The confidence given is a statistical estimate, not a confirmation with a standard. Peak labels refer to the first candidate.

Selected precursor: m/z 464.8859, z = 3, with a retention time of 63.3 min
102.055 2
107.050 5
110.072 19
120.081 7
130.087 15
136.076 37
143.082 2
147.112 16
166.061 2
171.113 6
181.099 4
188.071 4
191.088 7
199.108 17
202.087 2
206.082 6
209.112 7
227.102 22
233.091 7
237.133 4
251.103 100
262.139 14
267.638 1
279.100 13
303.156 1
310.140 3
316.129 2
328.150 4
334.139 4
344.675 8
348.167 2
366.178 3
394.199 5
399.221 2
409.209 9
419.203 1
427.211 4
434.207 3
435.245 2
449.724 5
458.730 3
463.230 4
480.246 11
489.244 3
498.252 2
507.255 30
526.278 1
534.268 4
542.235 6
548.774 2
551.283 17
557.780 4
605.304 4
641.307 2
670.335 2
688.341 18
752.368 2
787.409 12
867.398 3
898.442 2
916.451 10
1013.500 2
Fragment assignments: 147.112 [y1 +K] | 262.139 [y2 +D] | 409.209 [y3 +F] | 480.246 [y4 +A] | 551.283 [y5 +A] | 688.341 [y6 +H] | 344.675 [y6(2+)] | 787.409 [y7 +V] | 916.451 [y8 +E] | 458.730 [y8(2+)] | 1013.500 [y9 +P] | 507.255 [y9(2+)] | 557.780 [y10(2+) +T] | 279.100 [b2 +DY] | 130.087 [y1-NH3] | 670.335 [y6-H2O] | 898.442 [y8-H2O] | 449.724 [y8-H2O(2+)] | 498.252 [y9-H2O(2+)] | 548.774 [y10-H2O(2+)] | 251.103 [a2] | 143.082 [internal-AA] | 171.113 [internal-TP-CO] | 181.099 [internal-TP-H2O] | 199.108 [internal-TP] | 227.102 [internal-PE] | 237.133 [internal-VH] | 310.140 [internal-TPE-H2O] | 328.150 [internal-TPE] | 334.139 [internal-AFD] | 348.167 [internal-EVH-H2O] | 366.178 [internal-EVH] | 427.211 [internal-HAAF] | 463.230 [internal-PEVH] | 534.268 [internal-PEVHA] | 605.304 [internal-PEVHAA] | 102.055 [imm. E] | 110.072 [imm. H] | 120.081 [imm. F] | 136.076 [imm. Y]
Interpretation: DYTPEVHAAFDK (confidence 0.99)
Modifications: none | Molecular formula: C63H89N15O21 | Explained intensity: 86% | Organism: Gallus gallus | Precursor neutral mass: 1391.636 Da | Order taken from the database: D1-Y2

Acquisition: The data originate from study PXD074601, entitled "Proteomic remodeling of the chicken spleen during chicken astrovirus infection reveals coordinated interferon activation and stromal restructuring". The sample under study is from Gallus gallus. Digestion was done with trypsin. Recorded on Q Exactive.